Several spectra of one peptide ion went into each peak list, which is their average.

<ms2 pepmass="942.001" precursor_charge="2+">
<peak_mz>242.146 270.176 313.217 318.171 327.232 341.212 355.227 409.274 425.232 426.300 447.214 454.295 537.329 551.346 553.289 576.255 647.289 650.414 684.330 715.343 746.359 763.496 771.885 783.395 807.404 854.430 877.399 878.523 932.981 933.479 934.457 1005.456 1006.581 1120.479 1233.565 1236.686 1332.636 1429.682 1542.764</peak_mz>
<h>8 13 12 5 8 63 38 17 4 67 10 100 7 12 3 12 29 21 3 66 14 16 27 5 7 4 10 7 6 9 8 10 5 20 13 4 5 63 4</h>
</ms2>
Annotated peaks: 318.171 = y3 +GNK | 447.214 = y4 +E | 576.255 = y5 +E | 647.289 = y6 +A | 746.359 = y7 +V | 877.399 = y8 +M | 1005.456 = y9 +Q | 1120.479 = y10 +D | 1233.565 = y11 +L | 1332.636 = y12 +V | 1429.682 = y13 +P | 715.343 = y13^2 | 1542.764 = y14 +L | 771.885 = y14^2 | 807.404 = y15^2 +A | 270.176 = b3 +VGL | 341.212 = b4 +A | 454.295 = b5 +L | 551.346 = b6 +P | 650.414 = b7 +V | 763.496 = b8 +L | 878.523 = b9 +D | 1006.581 = b10 +Q | 1236.686 = b12 +MV | 313.217 = a4 | 426.300 = a5 | 932.981 = prec-H2O^2 | 933.479 = prec-NH3^2 | 242.146 = int GLA | 355.227 = int GLAL | 425.232 = int PVLD | 553.289 = int PVLDQ | 684.330 = int PVLDQM
Likeliest peptide: VGLALPVLDQMVAEEGNK
P(correct): 99%
Calculated mass: 1881.9870 Da | Bonds covered: 13 of 17 | Order taken from the database: V1-L3, G16-K18

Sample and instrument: Origin (species): Zea mays. Fragmentation mode: CID.